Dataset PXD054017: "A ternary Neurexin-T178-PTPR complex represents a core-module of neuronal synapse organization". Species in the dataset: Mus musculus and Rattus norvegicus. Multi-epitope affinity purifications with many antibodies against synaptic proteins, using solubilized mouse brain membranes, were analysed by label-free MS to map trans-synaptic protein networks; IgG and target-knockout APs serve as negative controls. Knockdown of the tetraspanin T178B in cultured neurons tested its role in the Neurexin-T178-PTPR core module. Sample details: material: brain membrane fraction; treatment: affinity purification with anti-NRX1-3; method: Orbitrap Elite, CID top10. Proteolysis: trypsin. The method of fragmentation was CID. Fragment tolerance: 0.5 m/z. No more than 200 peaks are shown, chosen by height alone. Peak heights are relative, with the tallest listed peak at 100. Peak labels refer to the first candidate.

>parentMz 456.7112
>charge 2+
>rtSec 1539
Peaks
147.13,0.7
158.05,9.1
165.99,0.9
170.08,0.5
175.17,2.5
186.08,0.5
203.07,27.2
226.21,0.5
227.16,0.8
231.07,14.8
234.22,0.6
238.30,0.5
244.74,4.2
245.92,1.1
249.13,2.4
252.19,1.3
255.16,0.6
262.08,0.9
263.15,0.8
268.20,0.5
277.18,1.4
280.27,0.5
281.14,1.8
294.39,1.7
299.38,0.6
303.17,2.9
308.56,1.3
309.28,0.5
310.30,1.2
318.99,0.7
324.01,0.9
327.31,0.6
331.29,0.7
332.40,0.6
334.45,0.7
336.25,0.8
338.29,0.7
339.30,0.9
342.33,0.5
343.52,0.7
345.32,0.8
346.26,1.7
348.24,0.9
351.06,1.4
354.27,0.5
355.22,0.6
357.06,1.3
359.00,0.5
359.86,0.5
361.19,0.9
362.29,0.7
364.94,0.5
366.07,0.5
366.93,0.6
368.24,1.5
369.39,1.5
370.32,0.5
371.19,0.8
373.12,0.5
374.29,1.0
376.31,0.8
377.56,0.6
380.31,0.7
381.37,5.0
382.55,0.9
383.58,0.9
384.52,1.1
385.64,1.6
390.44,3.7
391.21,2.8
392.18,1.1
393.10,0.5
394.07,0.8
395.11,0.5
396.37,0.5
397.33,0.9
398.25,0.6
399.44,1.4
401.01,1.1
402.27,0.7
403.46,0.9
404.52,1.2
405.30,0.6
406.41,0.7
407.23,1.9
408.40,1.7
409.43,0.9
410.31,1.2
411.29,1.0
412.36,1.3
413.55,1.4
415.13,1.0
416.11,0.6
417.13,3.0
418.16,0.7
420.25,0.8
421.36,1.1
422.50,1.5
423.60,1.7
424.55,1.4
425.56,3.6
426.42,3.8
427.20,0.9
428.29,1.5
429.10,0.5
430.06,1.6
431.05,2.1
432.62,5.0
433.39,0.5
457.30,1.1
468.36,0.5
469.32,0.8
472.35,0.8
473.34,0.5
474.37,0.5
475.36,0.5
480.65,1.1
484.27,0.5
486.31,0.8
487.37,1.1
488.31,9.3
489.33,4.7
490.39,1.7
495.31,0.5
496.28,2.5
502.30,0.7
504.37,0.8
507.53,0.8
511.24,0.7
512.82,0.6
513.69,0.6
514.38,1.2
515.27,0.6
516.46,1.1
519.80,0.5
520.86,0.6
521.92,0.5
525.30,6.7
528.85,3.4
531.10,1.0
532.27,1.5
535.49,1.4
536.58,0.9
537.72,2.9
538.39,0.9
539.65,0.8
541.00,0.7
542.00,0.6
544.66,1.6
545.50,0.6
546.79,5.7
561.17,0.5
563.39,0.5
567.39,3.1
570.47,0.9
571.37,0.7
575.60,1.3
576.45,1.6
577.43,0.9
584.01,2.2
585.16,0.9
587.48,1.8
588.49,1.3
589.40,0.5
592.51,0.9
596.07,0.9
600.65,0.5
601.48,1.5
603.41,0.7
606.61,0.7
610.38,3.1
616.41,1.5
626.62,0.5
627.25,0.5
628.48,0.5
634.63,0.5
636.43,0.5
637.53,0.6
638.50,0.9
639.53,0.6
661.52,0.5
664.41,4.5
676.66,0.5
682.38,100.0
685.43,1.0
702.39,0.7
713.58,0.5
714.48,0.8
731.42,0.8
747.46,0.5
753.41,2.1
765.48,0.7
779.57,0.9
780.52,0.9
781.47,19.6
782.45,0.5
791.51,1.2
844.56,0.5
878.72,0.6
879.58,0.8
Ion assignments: y3 381.37, y4 496.28, y5 567.39, y6 682.38, y7 781.47, b2 231.07, b4 417.13, y6-H2O 664.41, a2 203.07, y3 M+1 382.55, b4 M+1 418.16, y7 M+1 782.45
What it could be: {"MVS[Formyl]ADAYK": "high, 90%"}
Modifications: formylation on S3
Elemental formula: C39H61N9O14S
Theoretical neutral mass: 911.4059 Da
Intensity explained: 44%
Measured neutral mass: 911.408 Da
Order not fixed by the main ion series: A6-K8